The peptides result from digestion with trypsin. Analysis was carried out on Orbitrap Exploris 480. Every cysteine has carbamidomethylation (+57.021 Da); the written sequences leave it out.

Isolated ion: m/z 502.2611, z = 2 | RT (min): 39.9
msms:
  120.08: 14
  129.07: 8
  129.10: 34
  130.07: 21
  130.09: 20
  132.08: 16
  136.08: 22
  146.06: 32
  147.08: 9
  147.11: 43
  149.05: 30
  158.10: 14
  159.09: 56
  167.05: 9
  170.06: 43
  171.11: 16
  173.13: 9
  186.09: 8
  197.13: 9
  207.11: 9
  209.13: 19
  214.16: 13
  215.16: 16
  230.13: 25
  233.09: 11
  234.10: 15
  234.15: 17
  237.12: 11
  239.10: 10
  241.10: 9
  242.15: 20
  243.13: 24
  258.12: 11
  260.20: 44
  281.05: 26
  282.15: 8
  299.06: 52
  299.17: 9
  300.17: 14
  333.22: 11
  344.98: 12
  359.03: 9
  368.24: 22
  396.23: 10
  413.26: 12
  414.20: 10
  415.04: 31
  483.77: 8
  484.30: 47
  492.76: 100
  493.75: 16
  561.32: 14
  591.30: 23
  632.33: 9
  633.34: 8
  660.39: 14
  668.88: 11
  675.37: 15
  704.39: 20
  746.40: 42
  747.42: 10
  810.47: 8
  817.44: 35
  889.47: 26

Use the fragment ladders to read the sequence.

The neutral mass is 1002.508 Da for the 2+ precursor at m/z 502.2611.

Stepping through the y ions from the C-terminus, beginning from water plus a proton (19.018):
y1 147.11: +128.09 = K
y2 234.15: +87.04 = S
y3 333.22: +99.07 = V
y5 561.32: +228.10 = possibly D + L/I, or E + V, or M + P, or N + N (order not shown)
y6 675.37: +114.05 = N
y7 746.40: +71.03 = A
y8 817.44: +71.04 = A
MH+ - last y ion: 186.07 = W

So far the sequence reads WAAN[228.10]VSK, with masses in place of the unread parts.

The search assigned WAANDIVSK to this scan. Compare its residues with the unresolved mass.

228.10 Da is DI, whose residues add up to 228.111.
Peptide mass: 1002.513 Da (calculated).

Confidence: 99%
Annotated peaks: 147.11 -> y1 +K, 234.15 -> y2 +S, 333.22 -> y3 +V, 561.32 -> y5 +DI, 675.37 -> y6 +N, 746.40 -> y7 +A, 817.44 -> y8 +A, 258.12 -> b2 +WA, 129.10 -> y1-H2O, 130.09 -> y1-NH3, 230.13 -> a2, 493.75 -> p-NH3++, 414.20 -> int. ANDI, 159.09 -> Imm-W